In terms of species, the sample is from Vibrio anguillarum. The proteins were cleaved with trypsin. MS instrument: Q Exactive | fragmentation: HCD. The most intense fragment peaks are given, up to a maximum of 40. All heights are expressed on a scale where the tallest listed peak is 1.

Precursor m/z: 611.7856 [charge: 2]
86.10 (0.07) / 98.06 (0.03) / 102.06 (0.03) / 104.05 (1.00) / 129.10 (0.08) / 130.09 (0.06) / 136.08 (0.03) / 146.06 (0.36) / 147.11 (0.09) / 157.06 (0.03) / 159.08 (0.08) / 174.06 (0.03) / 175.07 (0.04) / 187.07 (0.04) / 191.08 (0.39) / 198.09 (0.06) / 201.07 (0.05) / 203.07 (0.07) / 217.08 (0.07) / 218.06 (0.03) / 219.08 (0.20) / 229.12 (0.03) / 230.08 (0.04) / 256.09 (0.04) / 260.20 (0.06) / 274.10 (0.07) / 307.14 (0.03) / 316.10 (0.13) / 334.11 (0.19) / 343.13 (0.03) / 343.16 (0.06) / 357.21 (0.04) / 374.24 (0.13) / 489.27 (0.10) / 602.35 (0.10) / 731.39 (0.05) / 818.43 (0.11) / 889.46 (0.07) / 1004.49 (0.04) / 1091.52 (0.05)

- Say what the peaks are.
  104.05 imm. M
191.08 a2
219.08 b2
334.11 b3
374.24 y3
316.10 b3-H2O
818.43 y7
602.35 y5
489.27 y4
147.11 y1
129.10 y1-H2O
159.08 internal AS
203.07 internal SD
274.10 internal SDA
86.10 imm. L/I
217.08 internal SE
889.46 y8
130.09 y1-NH3
343.16 internal LDN
260.20 y2
731.39 y6
1091.52 y10
201.07 b2-H2O
256.09 internal SDA-H2O
1004.49 y9
230.08 internal DN
357.21 y3-NH3
187.07 internal DA
175.07 internal SD-CO
102.06 imm. E
229.12 internal LD

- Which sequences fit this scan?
  MSDASELDNLK (confidence 0.99)

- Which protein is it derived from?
  Glycine cleavage system H protein (gcvH, A0A191WA30), residues 104 to 114.

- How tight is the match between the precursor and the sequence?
  The calculated value is m/z 611.7846, and the resulting error is +1.6 ppm.

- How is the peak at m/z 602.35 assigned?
  The ion at m/z 602.35 is y5, corresponding to the last 5 residues (LDNLK), charge 1+.

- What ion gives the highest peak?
  m/z 104.05, ion imm. M, the immonium ion of methionine.